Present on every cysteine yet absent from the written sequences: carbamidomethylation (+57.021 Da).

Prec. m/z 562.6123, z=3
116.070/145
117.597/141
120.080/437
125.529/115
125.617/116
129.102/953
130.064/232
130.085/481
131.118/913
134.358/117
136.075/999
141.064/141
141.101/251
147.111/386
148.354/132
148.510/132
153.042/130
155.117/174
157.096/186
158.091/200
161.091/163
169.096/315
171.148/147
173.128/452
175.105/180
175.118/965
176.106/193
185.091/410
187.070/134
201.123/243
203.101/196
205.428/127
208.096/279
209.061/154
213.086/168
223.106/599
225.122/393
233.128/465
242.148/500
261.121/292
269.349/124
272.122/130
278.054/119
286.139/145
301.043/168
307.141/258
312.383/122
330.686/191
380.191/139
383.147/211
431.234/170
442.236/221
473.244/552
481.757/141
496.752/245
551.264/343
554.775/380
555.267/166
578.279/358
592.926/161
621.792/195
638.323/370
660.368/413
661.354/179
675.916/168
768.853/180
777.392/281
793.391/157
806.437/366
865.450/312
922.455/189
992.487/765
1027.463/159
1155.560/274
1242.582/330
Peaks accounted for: 120.080: immonium F, 129.102: y1-H2O, 130.085: y1-NH3, 136.075: immonium Y, 147.111: y1, 225.122: b2-NH3, 242.148: b2, 286.139: internal-GEV, 307.141: y2, 442.236: internal-GEVR, 496.752: y8 2+, 551.264: y4, 578.279: y9 2+, 621.792: y10 2+, 806.437: y6, 992.487: y8, 1155.560: y9, 1242.582: y10
Interpretation: IQTTSYGEVRPFCK
Confidence: confident, 99%
Mods: only the fixed ones; Formula: C74H116N20O23S; Monoisotopic mass: 1684.8243 Da; Share of listed intensity explained: 36%; Bond coverage: 8 of 13; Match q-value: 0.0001; Species: Nitrospira moscoviensis

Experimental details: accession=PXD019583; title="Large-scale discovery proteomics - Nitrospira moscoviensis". Organism(s): Nitrospira moscoviensis. Sample details: run type: fraction series; strain: M-1; genome: NZ_CP011801.1; material: cells; medium: NOB mineral salts medium with nitrite; setting: membrane bioreactor, steady state; extract: soluble protein fraction, high pH reversed-phase fractionated; fraction: high pH fraction 4. Digestion of the proteins employed trypsin. The instrument used was Q Exactive.